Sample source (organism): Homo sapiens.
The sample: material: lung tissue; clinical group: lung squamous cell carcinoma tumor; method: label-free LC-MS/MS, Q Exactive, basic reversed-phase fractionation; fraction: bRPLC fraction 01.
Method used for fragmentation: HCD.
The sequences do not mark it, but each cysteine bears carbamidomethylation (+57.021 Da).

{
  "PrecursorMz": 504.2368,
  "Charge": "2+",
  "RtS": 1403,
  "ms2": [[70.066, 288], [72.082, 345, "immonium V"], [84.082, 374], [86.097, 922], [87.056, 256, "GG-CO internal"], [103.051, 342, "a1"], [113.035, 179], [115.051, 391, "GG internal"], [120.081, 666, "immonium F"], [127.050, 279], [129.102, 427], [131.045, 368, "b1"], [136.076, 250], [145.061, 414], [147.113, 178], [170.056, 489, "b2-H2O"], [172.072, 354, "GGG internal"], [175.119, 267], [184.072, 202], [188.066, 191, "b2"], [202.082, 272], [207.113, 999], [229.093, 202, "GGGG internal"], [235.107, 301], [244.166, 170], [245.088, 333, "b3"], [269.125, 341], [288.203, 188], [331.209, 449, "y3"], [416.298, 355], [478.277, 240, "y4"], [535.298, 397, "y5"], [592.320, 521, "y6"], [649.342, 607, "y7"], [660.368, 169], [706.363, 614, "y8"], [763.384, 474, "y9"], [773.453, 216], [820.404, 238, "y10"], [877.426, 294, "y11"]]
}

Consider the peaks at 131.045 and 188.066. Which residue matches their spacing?
The observed gap, 57.021, agrees with the residue mass of glycine (G), 57.021.

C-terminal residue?
Valine, i.e. V.

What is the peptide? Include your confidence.
[Carbamyl]-SGGGGGGGFGRV
Confidence: very strong